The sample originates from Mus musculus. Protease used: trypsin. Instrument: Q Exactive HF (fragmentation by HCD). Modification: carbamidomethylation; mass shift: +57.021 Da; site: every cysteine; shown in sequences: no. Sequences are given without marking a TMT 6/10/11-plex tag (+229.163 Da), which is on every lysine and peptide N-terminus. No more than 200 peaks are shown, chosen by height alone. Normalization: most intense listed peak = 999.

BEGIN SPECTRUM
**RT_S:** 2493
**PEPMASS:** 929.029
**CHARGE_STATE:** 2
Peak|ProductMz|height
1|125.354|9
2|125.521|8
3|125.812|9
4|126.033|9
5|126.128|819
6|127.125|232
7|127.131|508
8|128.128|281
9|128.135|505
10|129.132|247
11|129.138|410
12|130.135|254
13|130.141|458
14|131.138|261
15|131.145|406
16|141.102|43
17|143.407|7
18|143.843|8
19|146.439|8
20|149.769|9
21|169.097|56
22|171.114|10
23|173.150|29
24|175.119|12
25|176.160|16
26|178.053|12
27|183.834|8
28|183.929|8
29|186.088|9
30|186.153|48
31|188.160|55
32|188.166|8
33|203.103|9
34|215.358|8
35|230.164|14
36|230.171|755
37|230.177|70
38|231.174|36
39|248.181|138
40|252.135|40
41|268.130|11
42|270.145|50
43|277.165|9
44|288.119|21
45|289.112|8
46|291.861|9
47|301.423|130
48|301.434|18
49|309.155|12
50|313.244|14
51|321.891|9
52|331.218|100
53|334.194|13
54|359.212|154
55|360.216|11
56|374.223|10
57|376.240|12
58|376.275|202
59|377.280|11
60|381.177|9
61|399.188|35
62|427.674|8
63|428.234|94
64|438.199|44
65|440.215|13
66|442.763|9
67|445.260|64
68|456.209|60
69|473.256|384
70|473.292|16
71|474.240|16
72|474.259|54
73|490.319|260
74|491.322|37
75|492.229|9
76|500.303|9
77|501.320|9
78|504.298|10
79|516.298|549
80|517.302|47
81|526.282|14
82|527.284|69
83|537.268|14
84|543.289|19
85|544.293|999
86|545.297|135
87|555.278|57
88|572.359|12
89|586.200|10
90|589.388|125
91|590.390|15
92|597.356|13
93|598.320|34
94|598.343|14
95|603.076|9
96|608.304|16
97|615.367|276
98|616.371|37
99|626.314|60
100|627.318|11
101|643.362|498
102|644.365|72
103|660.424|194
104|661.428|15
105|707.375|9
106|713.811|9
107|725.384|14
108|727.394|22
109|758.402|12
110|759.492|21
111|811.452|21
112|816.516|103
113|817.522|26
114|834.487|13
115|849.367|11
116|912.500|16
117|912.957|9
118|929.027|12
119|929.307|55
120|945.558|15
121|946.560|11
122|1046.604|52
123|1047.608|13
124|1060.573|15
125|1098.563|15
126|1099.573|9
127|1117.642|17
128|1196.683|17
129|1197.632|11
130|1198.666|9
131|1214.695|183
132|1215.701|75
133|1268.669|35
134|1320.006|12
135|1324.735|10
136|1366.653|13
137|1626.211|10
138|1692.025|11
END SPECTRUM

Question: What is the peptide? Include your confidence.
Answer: ENAVPATEGVAVNK, confident, 99%

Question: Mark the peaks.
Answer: 376.275 = y1; 490.319 = y2; 589.388 = y3; 660.424 = y4; 759.492 = y5; 816.516 = y6; 945.558 = y7; 1046.604 = y8; 1117.642 = y9; 1214.695 = y10; 359.212 = b1; 473.256 = b2; 544.293 = b3; 643.362 = b4; 811.452 = b6; 912.500 = b7; 1098.563 = b9; 1197.632 = b10; 1268.669 = b11; 473.292 = y2-17; 572.359 = y3-17; 1196.683 = y10-18; 526.282 = b3-18; 331.218 = a1; 445.260 = a2; 516.298 = a3; 615.367 = a4; 929.027 = precursor^2; 141.102 = internal-PA-28; 169.097 = internal-PA; 171.114 = internal-AV; 186.088 = internal-NA; 252.135 = internal-PAT-18; 270.145 = internal-PAT; 288.119 = internal-TEG; 399.188 = internal-PATE; 456.209 = internal-PATEG; 555.278 = internal-PATEGV; 230.171 = cleaved tag; 126.128 = reporter; 127.125 = reporter; 127.131 = reporter; 128.128 = reporter; 128.135 = reporter; 129.132 = reporter; 129.138 = reporter; 130.135 = reporter; 130.141 = reporter; 131.138 = reporter; 131.145 = reporter; 231.174 = cleaved tag isotope; 360.216 = b1 isotope; 377.280 = y1 isotope; 474.259 = b2 isotope; 491.322 = y2 isotope; 517.302 = a3 isotope; 545.297 = b3 isotope; 590.390 = y3 isotope; 616.371 = a4 isotope; 644.365 = b4 isotope; 661.428 = y4 isotope; 817.522 = y6 isotope; 946.560 = y7 isotope; 1047.608 = y8 isotope; 1099.573 = b9 isotope; 1215.701 = y10 isotope

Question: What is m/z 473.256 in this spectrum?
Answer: The peak at m/z 473.256 belongs to b2, i.e. the first 2 residues (EN), charge 1+.

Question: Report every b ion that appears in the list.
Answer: b1, b2, b3, b4, b6, b7, b9, b10 and b11.

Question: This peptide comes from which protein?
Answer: TSC22 domain family protein 1 (Tsc22d1, E9QLZ1), residues 438 to 451.

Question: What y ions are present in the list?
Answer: y1, y2, y3, y4, y5, y6, y7, y8, y9 and y10.